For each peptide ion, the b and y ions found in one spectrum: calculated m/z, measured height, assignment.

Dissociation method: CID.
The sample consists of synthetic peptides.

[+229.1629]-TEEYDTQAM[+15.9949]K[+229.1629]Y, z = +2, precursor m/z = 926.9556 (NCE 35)
331.218 (rel. int. 5) <b1>
460.260 (rel. int. 15) <b2>
539.339 (rel. int. 16) <y2>
589.303 (rel. int. 25) <b3>
686.374 (rel. int. 6) <y3>
752.366 (rel. int. 11) <b4>
757.412 (rel. int. 8) <y4>
836.419 (rel. int. 48) <b10 2+>
867.393 (rel. int. 100) <b5>
968.441 (rel. int. 9) <b6>
986.518 (rel. int. 50) <y6>
1096.500 (rel. int. 13) <b7>
1101.545 (rel. int. 8) <y7>
1167.537 (rel. int. 14) <b8>
1264.608 (rel. int. 13) <y8>
1314.572 (rel. int. 4) <b9>
1393.651 (rel. int. 9) <y9>
1522.693 (rel. int. 4) <y10>

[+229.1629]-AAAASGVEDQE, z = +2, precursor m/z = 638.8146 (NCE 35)
276.119 (rel. int. 8) <y2>
301.207 (rel. int. 4) <b1>
372.244 (rel. int. 11) <b2>
391.146 (rel. int. 17) <y3>
443.282 (rel. int. 36) <b3>
514.319 (rel. int. 42) <b4>
520.189 (rel. int. 33) <y4>
601.351 (rel. int. 25) <b5>
619.257 (rel. int. 27) <y5>
658.372 (rel. int. 15) <b6>
676.278 (rel. int. 9) <y6>
757.441 (rel. int. 100) <b7>
763.310 (rel. int. 14) <y7>
834.348 (rel. int. 14) <y8>
886.483 (rel. int. 66) <b8>
905.385 (rel. int. 6) <y9>
976.422 (rel. int. 3) <y10>
1001.510 (rel. int. 20) <b9>
1129.569 (rel. int. 10) <b10>

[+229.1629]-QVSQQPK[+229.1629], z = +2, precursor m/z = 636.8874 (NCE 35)
358.229 (rel. int. 41) <b1>
376.276 (rel. int. 12) <y1>
408.742 (rel. int. 5) <y5 2+>
457.297 (rel. int. 27) <b2>
458.277 (rel. int. 8) <y6 2+>
473.328 (rel. int. 100) <y2>
544.329 (rel. int. 12) <b3>
601.387 (rel. int. 13) <y3>
672.388 (rel. int. 28) <b4>
729.446 (rel. int. 9) <y4>
800.446 (rel. int. 69) <b5>
816.478 (rel. int. 25) <y5>
897.499 (rel. int. 5) <b6>
915.546 (rel. int. 49) <y6>

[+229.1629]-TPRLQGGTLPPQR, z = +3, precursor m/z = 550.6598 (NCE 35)
175.119 (rel. int. 11) <y1>
249.145 (rel. int. 7) <y4 2+>
292.690 (rel. int. 7) <b3 2+>
303.178 (rel. int. 3) <y2>
305.687 (rel. int. 2) <y5 2+>
331.218 (rel. int. 9) <b1>
349.232 (rel. int. 3) <b4 2+>
384.722 (rel. int. 2) <y7 2+>
400.230 (rel. int. 7) <y3>
413.261 (rel. int. 4) <b5 2+>
428.271 (rel. int. 2) <b2>
441.772 (rel. int. 2) <b6 2+>
470.282 (rel. int. 3) <b7 2+>
477.262 (rel. int. 1) <y9 2+>
497.283 (rel. int. 49) <y4>
520.806 (rel. int. 18) <b8 2+>
577.348 (rel. int. 100) <b9 2+>
610.367 (rel. int. 10) <y5>
611.854 (rel. int. 3) <y11 2+>
625.875 (rel. int. 17) <b10 2+>
660.381 (rel. int. 15) <y12 2+>
674.401 (rel. int. 4) <b11 2+>
697.456 (rel. int. 2) <b4>
711.415 (rel. int. 12) <y6>
738.430 (rel. int. 42) <b12 2+>
768.436 (rel. int. 5) <y7>
825.458 (rel. int. 13) <y8>
953.516 (rel. int. 2) <y9>
1040.605 (rel. int. 3) <b8>
1066.600 (rel. int. 2) <y10>
1153.689 (rel. int. 7) <b9>

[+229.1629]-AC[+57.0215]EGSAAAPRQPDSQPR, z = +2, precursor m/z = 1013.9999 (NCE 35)
461.238 (rel. int. 2) <b2>
487.262 (rel. int. 64) <y4>
590.281 (rel. int. 7) <b3>
602.289 (rel. int. 1) <y5>
647.302 (rel. int. 1) <b4>
664.833 (rel. int. 1) <b11 2+>
699.342 (rel. int. 7) <y6>
713.359 (rel. int. 1) <b12 2+>
719.363 (rel. int. 8) <y14 2+>
734.334 (rel. int. 3) <b5>
770.872 (rel. int. 12) <b13 2+>
783.885 (rel. int. 5) <y15 2+>
805.371 (rel. int. 3) <b6>
827.401 (rel. int. 6) <y7>
863.900 (rel. int. 2) <y16 2+>
876.408 (rel. int. 12) <b7>
878.418 (rel. int. 5) <b15 2+>
926.944 (rel. int. 7) <b16 2+>
947.445 (rel. int. 16) <b8>
1080.554 (rel. int. 7) <y9>
1200.599 (rel. int. 8) <b10>
1328.658 (rel. int. 5) <b11>
1437.719 (rel. int. 4) <y14>
1540.738 (rel. int. 100) <b13>
1627.770 (rel. int. 3) <b14>
1755.828 (rel. int. 6) <b15>